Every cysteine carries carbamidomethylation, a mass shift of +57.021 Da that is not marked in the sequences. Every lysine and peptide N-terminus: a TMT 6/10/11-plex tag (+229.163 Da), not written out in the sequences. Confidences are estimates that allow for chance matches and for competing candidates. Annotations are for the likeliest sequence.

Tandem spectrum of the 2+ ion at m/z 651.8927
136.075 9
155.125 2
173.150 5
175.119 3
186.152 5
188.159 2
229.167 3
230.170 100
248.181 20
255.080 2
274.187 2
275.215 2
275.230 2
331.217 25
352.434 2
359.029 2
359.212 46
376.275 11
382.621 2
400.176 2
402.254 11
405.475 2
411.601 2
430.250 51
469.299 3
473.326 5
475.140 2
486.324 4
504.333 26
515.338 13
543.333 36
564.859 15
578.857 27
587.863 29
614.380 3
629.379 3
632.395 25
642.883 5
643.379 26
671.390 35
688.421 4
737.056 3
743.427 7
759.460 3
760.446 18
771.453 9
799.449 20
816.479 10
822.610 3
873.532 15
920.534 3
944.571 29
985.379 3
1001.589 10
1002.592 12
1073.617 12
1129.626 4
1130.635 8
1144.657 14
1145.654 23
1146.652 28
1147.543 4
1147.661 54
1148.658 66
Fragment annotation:
230.170	whole tag
430.250	b2+
359.212	b1+
543.333	b3+
671.390	b4+
944.571	y6+
578.857	b6++
504.333	y2+
643.379	prec-NH3++
331.217	a1+
632.395	y3+
799.449	b5+
760.446	y4+
873.532	y5+
515.338	a3+
402.254	a2+
771.453	a5+
743.427	y4-NH3+
642.883	prec-H2O++
486.324	y2-H2O+
614.380	y3-H2O+
Match: EALQQKQ (confident)
Mass error: -0.0 ppm; Bonds covered: 6 of 6; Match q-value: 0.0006; Species: Homo sapiens; Neutral mass: 1301.771 Da; Stretches of unproven order: none

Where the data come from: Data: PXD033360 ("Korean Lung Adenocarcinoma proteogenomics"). Sampled organism(s): Homo sapiens. Sample details: material: lung tissue; clinical group: never-smoker lung adenocarcinoma without EGFR or ALK alteration; extract: tryptic peptides, high-pH reversed-phase fraction, global proteome; fraction: 17. The peptides come from proteins digested with trypsin. Setup: Q Exactive, HCD.